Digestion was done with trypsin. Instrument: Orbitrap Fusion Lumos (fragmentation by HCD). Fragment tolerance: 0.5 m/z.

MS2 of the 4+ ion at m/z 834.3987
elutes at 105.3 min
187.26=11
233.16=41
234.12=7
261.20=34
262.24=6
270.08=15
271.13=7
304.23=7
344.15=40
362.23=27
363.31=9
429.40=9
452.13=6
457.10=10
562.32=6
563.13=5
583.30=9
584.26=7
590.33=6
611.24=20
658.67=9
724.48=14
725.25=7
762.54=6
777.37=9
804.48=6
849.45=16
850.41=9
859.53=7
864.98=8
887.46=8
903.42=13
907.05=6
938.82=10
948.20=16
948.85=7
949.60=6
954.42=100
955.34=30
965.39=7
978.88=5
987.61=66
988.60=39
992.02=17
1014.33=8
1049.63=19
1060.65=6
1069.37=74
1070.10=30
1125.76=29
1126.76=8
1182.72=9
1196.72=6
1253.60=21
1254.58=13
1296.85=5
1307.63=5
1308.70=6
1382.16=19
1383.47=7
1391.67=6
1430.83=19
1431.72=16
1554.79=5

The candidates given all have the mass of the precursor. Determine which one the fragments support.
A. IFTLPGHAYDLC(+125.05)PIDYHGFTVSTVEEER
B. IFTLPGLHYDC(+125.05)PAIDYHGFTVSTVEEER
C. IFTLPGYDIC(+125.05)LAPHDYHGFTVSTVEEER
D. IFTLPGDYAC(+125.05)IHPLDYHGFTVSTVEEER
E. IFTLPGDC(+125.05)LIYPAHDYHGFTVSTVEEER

Option E, IFTLPGDC(+125.05)LIYPAHDYHGFTVSTVEEER.

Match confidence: 0.99
Fragment ions:
  233.16 a2
  261.20 b2
  304.23 y2
  344.15 b3-H2O
  362.23 b3
  363.31 b3 iso1
  562.32 y4
  658.67 y17(3+)
  777.37 y13(2+)
  849.45 y7
  850.41 y7 iso1
  903.42 y15(2+)
  938.82 y16(2+)
  954.42 y24(3+) or b8-H2O
  987.61 y17(2+)
  992.02 y25(3+)
  1049.63 y9
  1069.37 y18(2+)
  1070.10 b18(2+)
  1125.76 y19(2+)
  1196.72 y10
  1253.60 y11
  1254.58 y11 iso1
  1382.16 y23(2+)
  1430.83 y24(2+)